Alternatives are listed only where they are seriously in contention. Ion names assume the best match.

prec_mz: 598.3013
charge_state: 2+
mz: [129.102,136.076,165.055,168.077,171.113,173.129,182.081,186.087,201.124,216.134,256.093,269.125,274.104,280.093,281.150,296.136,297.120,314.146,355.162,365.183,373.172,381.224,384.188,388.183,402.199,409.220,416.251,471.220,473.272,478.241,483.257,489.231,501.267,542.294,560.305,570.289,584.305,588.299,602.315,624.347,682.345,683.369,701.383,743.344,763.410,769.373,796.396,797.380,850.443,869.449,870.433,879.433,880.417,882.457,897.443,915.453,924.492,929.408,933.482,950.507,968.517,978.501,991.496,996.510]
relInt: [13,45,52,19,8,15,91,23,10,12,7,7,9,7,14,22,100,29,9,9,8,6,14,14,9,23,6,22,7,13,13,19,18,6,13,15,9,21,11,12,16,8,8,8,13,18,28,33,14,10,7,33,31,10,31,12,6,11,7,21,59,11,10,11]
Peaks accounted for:
ion	m/z
y1 +Y	182.081
y2 +V	281.150
y6	682.345
y7 +S	769.373
y8 +L	882.457
b2 +QG	186.087
b3 +Q	314.146
b9	915.453
b2-H2O	168.077
b3-H2O	296.136
b3-NH3	297.120
b4-H2O	409.220
b6-H2O	624.347
b8-H2O	796.396
b8-NH3	797.380
b9-H2O	897.443
b10-H2O	996.510
LS-CO internal	173.129
LS internal	201.124
SK internal	216.134
GDT-H2O internal	256.093
GDT internal	274.104
GDTV internal	373.172
SKGD internal	388.183
KGDT internal	402.199
Y immonium	136.076
Possible identities: {"QGQLSKGDTVY": "99%"}
PTMs: none; Formula: C51H82N14O19; Theoretical neutral mass: 1194.5881 Da; Precursor error: -0.0 ppm; Bond coverage: 6 of 10; Source protein: Elongation factor G, mitochondrial (gfm-1, Q9XV52); Protein positions: 372-382; Protein's organism: Caenorhabditis elegans; Precursor neutral mass: 1194.588 Da

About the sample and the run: Sample source (organism): Caenorhabditis elegans. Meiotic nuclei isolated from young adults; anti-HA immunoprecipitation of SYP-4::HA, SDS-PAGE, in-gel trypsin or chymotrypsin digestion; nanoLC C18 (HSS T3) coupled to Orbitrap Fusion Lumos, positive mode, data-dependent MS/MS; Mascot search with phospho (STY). Proteins were digested with chymotrypsin.